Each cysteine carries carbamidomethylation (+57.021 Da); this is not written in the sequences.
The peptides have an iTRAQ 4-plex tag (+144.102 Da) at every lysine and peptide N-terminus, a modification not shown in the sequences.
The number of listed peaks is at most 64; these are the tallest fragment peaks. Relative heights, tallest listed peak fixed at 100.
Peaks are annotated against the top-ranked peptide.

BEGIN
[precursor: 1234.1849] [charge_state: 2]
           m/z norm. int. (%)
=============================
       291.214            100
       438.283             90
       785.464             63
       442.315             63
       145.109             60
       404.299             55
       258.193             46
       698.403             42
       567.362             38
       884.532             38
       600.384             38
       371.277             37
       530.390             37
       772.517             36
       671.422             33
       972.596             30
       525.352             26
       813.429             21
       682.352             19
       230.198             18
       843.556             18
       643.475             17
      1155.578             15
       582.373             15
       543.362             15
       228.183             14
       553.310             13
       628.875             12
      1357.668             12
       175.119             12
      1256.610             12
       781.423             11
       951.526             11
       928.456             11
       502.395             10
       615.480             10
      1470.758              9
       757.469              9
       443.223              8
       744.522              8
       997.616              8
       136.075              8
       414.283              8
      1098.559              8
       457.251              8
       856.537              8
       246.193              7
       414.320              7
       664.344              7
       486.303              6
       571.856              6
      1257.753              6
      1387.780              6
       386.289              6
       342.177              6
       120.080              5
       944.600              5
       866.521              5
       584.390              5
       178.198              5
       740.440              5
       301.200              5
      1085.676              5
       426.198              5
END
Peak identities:
imm(Y) 136.075
cleaved tag 145.109
a_1 230.198
b_1 258.193
y_1 291.214
int. GANV 342.177
b_2 371.277
y_2-H2O 386.289
y_2 404.299
a_3 414.320
b_3 442.315
b_4-H2O 525.352
b_4 543.362
y_3 567.362
b_5-H2O 582.373
b_5 600.384
b_6 671.422
y_4 698.403
a_7 757.469
b_7 785.464
y_5 813.429
a_8 856.537
b_8-H2O 866.521
b_8 884.532
y_6 928.456
b_9 997.616
y_8 1098.559
y_9 1155.578
y_11 1357.668
y_12 1470.758
First choice: ILATGANVILTTGGIDDMYLK
Estimated confidence: 0.99
Molecular formula: C105[13C]6H187N25[15N]2O33S; Monoisotopic mass: 2466.3647 Da; Mass error: -3.8 ppm; Explained intensity: 64%; Backbone bonds with an ion: 18 of 20; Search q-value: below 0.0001; Precursor neutral mass: 2466.355 Da

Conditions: In terms of species, the sample is from Mus musculus. Experimental condition: material: sperm; itraq mix: Cmtm4 knockout and wild type. Proteolytic enzyme: trypsin. The mass spectrometer used for acquisition was Q Exactive.